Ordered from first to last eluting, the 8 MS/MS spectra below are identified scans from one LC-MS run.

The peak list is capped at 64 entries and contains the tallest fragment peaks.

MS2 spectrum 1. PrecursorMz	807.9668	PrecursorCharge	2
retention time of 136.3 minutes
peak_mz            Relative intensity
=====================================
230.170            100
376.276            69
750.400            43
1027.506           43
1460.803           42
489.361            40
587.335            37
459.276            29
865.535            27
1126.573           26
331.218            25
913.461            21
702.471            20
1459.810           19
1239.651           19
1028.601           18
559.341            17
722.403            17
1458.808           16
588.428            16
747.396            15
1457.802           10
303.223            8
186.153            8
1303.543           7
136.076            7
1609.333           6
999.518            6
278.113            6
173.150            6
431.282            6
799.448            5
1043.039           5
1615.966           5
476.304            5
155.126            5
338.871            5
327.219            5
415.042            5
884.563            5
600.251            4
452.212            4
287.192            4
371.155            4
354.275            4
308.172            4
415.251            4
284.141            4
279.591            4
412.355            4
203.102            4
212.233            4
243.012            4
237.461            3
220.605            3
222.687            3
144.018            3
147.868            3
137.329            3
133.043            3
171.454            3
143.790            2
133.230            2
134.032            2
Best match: [+229.1629]-TQQYYNVLK[+229.1629], probability 99%
Fragment matches: imm. Y at 136.076; cleaved tag at 230.170; int(YN) at 278.113; a1 at 303.223; b1 at 331.218; y1 at 376.276; a2 at 431.282; b2 at 459.276; y2 at 489.361; a3 at 559.341; b3 at 587.335; y3 at 588.428; y4 at 702.471; a4 at 722.403; b4 at 750.400; parent-NH3^2 at 799.448; y5 at 865.535; b5 at 913.461; b6 at 1027.506; y6 at 1028.601; b7 at 1126.573; b8 at 1239.651

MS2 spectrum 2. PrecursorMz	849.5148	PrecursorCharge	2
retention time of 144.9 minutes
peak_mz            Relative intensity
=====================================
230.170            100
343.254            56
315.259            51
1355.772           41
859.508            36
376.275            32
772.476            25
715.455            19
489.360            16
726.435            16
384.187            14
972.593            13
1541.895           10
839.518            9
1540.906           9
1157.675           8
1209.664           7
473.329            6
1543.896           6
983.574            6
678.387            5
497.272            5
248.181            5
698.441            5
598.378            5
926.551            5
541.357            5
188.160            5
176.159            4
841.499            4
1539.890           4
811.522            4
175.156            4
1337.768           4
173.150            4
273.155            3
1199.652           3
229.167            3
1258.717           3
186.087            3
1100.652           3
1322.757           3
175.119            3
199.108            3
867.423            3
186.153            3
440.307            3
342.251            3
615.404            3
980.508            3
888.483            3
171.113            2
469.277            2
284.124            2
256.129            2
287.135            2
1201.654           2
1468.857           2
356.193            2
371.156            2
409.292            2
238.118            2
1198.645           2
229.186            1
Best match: [+229.1629]-LPTGQISGPEIK[+229.1629], probability 99%
Fragment matches: int(PT-CO) at 171.113; int(GQ) at 186.087; int(PT) at 199.108; cleaved tag at 230.170; int(PTG-H2O) at 238.118; int(PTG) at 256.129; int(GPE) at 284.124; int(TGQ) at 287.135; a1 at 315.259; b1 at 343.254; int(SGPE) at 371.156; y1 at 376.275; int(PTGQ) at 384.187; b2 at 440.307; y2 at 489.360; int(PTGQI) at 497.272; b3 at 541.357; b4 at 598.378; y11^2 at 678.387; a5 at 698.441; y4 at 715.455; b5 at 726.435; y5 at 772.476; a6 at 811.522; b6 at 839.518; y6-H2O at 841.499; y6 at 859.508; b7 at 926.551; y7 at 972.593; b8 at 983.574; y8 at 1100.652; y9 at 1157.675; b10 at 1209.664; y10 at 1258.717; b11 at 1322.757; y11-H2O at 1337.768; y11 at 1355.772

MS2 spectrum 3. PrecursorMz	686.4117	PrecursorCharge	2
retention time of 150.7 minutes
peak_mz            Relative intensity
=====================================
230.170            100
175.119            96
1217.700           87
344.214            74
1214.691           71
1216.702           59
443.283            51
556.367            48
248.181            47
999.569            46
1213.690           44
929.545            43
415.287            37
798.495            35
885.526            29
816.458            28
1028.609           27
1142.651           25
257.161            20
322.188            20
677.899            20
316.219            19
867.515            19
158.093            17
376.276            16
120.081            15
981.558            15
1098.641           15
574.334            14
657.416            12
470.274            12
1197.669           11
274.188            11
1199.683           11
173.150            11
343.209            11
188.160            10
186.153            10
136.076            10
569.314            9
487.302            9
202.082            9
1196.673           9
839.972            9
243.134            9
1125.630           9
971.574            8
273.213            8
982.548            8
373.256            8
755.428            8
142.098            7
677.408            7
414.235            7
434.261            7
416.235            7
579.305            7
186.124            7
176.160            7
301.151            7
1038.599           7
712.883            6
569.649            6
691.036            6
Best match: [+229.1629]-NVLELSNVVR, probability 99%
Fragment matches: y1-NH3 at 158.093; y1 at 175.119; int(SN) at 202.082; cleaved tag at 230.170; int(LE) at 243.134; y2-NH3 at 257.161; y2 at 274.188; int(SNV) at 301.151; a1 at 316.219; b1 at 344.214; y3 at 373.256; int(LSNV) at 414.235; a2 at 415.287; b2 at 443.283; y4-NH3 at 470.274; y4 at 487.302; b3 at 556.367; y5 at 574.334; parent-H2O^2 at 677.408; parent-NH3^2 at 677.899; b5 at 798.495; y7 at 816.458; b6-H2O at 867.515; b6 at 885.526; y8 at 929.545; a7 at 971.574; b7-H2O at 981.558; b7-NH3 at 982.548; b7 at 999.569; y9 at 1028.609; b8 at 1098.641

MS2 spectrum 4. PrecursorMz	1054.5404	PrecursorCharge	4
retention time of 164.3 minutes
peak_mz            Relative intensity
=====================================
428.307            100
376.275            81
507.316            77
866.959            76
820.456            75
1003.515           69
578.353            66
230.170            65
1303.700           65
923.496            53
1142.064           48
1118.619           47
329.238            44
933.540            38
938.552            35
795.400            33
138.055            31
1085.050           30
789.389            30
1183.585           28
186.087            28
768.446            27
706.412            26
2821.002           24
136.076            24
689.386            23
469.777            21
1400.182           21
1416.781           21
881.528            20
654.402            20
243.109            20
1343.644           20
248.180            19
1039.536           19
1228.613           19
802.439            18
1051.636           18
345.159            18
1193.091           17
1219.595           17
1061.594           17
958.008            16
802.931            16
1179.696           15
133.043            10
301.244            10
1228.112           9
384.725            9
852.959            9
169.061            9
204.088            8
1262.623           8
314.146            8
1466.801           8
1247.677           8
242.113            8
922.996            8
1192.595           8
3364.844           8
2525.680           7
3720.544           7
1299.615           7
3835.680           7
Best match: [+229.1629]-VVPENLGLQEGTHELC[+57.0215]YNTAC[+57.0215]ALIGQGQLNQAMK[+229.1629], probability 99%
Fragment matches: imm. C(cam) at 133.043; imm. Y at 136.076; int(GQ) at 186.087; cleaved tag at 230.170; int(NQ) at 243.109; a1 at 301.244; int(QGQ) at 314.146; b1 at 329.238; int(C[+57.0215]AL) at 345.159; y1 at 376.275; b2 at 428.307; y2 at 507.316; y3 at 578.353; b4 at 654.402; y4-NH3 at 689.386; y4 at 706.412; b5 at 768.446; b13^2 at 802.439; y5 at 820.456; b14^2 at 866.959; b6 at 881.528; b15^2 at 923.496; y6 at 933.540; b7 at 938.552; y16-H2O^2 at 958.008; b16^2 at 1003.515; b8 at 1051.636; y7 at 1061.594; b17^2 at 1085.050; y8 at 1118.619; b18^2 at 1142.064; b9 at 1179.696; b19-H2O^2 at 1183.585; b19^2 at 1192.595; b19^2 13C at 1193.091; b20-NH3^2 at 1219.595; b20^2 at 1228.112; b20^2 13C at 1228.613; b21-NH3^2 at 1299.615; y10 at 1303.700; b22^2 at 1343.644; b23^2 at 1400.182; y11 at 1416.781; b12 at 1466.801

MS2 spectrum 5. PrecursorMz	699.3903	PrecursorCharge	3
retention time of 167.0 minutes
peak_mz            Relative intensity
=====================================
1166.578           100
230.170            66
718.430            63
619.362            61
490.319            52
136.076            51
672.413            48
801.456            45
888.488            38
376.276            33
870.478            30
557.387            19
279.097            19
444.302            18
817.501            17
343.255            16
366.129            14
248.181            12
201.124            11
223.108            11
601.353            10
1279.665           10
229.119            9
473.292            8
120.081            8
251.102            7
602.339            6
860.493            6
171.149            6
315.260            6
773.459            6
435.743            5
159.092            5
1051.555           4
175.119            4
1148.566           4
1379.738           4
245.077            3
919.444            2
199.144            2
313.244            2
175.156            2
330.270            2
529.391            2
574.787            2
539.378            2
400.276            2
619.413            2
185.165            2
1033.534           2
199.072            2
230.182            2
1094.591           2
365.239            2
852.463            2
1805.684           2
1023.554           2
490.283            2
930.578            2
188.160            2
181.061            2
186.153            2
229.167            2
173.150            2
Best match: [+229.1629]-LTLDESYDLVVENK[+229.1629], probability 99%
Fragment matches: imm. Y at 136.076; int(VV-CO) at 171.149; int(VV) at 199.144; int(LD-CO) at 201.124; int(SY-CO) at 223.108; int(LD) at 229.119; cleaved tag at 230.170; int(DE) at 245.077; int(SY) at 251.102; int(YD) at 279.097; a1 at 315.260; b1 at 343.255; int(SYD) at 366.129; y1 at 376.276; b2 at 444.302; y2-NH3 at 473.292; y2 at 490.319; a3 at 529.391; b3-H2O at 539.378; b3 at 557.387; y3-H2O at 601.353; y3-NH3 at 602.339; y3 at 619.362; b4 at 672.413; y4 at 718.430; a5 at 773.459; b5 at 801.456; y5 at 817.501; a6 at 860.493; b6-H2O at 870.478; b6 at 888.488; y6 at 930.578; a7 at 1023.554; b7-H2O at 1033.534; b7 at 1051.555; b8-H2O at 1148.566; b8 at 1166.578; b9 at 1279.665

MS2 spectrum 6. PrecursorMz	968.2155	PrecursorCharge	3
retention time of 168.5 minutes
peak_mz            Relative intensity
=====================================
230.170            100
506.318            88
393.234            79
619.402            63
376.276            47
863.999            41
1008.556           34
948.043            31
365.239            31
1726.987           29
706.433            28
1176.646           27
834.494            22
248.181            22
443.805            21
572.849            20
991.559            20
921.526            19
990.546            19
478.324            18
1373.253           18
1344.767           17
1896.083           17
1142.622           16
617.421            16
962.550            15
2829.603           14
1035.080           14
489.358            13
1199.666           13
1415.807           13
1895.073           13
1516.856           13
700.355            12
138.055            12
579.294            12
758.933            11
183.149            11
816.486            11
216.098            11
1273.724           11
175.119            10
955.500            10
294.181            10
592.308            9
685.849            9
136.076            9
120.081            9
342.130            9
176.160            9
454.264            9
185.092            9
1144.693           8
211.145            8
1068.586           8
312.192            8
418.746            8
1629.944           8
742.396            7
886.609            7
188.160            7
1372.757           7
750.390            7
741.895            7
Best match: [+229.1629]-YLLSQSSPAPLTAAEEELRQIK[+229.1629], probability 99%
Fragment matches: imm. Y at 136.076; int(PL-CO) at 183.149; int(SP) at 185.092; int(PL) at 211.145; int(SQ) at 216.098; cleaved tag at 230.170; int(PLT-H2O) at 294.181; int(PLT) at 312.192; a1 at 365.239; y1 at 376.276; b1 at 393.234; y5^2 at 443.805; int(PLTAA) at 454.264; a2 at 478.324; y2 at 489.358; b2 at 506.318; y7^2 at 572.849; y3 at 617.421; b3 at 619.402; b4 at 706.433; y11^2 at 758.933; b5-H2O at 816.486; b5 at 834.494; y13^2 at 863.999; y5 at 886.609; b6 at 921.526; y15^2 at 948.043; b7-H2O at 990.546; y16^2 at 991.559; b7 at 1008.556; y17^2 at 1035.080; y19^2 at 1142.622; y7 at 1144.693; b9 at 1176.646; y9 at 1344.767; y10 at 1415.807; y11 at 1516.856; y12 at 1629.944; y13 at 1726.987; y15 at 1895.073; y15 13C at 1896.083

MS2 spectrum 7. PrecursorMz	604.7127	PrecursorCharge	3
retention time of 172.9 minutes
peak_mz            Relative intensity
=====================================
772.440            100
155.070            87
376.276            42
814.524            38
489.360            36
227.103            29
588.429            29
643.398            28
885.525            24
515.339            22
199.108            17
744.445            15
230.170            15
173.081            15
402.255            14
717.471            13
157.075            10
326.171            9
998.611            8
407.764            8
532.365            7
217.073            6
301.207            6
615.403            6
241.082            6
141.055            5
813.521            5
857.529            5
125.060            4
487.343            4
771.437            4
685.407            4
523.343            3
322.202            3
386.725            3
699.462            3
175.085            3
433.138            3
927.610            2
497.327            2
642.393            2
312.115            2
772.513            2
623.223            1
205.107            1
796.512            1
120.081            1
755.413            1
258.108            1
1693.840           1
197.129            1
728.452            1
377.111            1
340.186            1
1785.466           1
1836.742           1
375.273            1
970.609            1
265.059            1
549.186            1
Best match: [+229.1629]-ATLQEILPEVLK[+229.1629], probability 99%
Fragment matches: int(PE-CO) at 199.108; int(PE) at 227.103; cleaved tag at 230.170; int(QE) at 258.108; b1 at 301.207; int(PEV) at 326.171; int(LPE) at 340.186; y1 at 376.276; b2 at 402.255; y5^2 at 407.764; a3 at 487.343; y2 at 489.360; b3-H2O at 497.327; b3 at 515.339; y3 at 588.429; a4 at 615.403; b4 at 643.398; y4-H2O at 699.462; y4 at 717.471; a5 at 744.445; b5-NH3 at 755.413; b5 at 772.440; y5-H2O at 796.512; y5 at 814.524; a6 at 857.529; b6 at 885.525; y6 at 927.610; a7 at 970.609; b7 at 998.611

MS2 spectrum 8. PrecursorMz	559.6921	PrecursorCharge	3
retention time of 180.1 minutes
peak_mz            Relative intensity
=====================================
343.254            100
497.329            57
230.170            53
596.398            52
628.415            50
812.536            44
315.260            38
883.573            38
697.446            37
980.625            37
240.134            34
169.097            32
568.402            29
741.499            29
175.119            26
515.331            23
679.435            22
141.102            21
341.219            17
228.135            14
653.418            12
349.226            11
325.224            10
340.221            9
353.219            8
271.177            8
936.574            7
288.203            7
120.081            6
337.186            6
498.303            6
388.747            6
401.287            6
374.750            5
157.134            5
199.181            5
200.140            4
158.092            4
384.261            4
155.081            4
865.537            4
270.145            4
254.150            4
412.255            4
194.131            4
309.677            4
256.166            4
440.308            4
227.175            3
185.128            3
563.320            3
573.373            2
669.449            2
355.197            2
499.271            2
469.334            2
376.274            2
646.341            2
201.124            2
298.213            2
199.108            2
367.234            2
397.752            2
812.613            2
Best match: [+229.1629]-IPGVTPAAIINLLR, probability 99%
Fragment matches: int(PA-CO) at 141.102; int(PG) at 155.081; int(AI-CO) at 157.134; y1-NH3 at 158.092; int(PA) at 169.097; y1 at 175.119; int(AI) at 185.128; int(TP) at 199.108; int(II-CO) at 199.181; int(IN-CO) at 200.140; int(VT) at 201.124; int(II) at 227.175; int(IN) at 228.135; cleaved tag at 230.170; int(PAA) at 240.134; int(PGV) at 254.150; int(AAI) at 256.166; int(TPA) at 270.145; y2-NH3 at 271.177; y2 at 288.203; int(AII) at 298.213; a1 at 315.260; int(IIN) at 341.219; b1 at 343.254; int(PAAI) at 353.219; int(PGVT) at 355.197; y3-NH3 at 384.261; y3 at 401.287; int(AIIN) at 412.255; b2 at 440.308; a3 at 469.334; b3 at 497.329; y4-NH3 at 498.303; y4 at 515.331; a4 at 568.402; b4 at 596.398; y5 at 628.415; a5 at 669.449; b5-H2O at 679.435; b5 at 697.446; y6 at 741.499; y7 at 812.536; b7 at 865.537; y8 at 883.573; b8 at 936.574; y9 at 980.625

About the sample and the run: Origin (species): Homo sapiens. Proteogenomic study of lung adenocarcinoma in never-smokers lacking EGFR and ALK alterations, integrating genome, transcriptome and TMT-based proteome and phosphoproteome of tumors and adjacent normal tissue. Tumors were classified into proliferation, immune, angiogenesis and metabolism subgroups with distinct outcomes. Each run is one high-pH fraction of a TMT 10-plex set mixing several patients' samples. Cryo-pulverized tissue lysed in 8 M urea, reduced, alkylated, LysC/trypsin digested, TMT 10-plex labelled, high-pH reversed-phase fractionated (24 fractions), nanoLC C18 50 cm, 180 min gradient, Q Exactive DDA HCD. The sample: material: lung tissue; clinical group: never-smoker lung adenocarcinoma without EGFR or ALK alteration; extract: tryptic peptides, high-pH reversed-phase fraction, global proteome; fraction: 10. Enzymatic digestion was performed using trypsin. Which instrument and fragmentation? Q Exactive and HCD.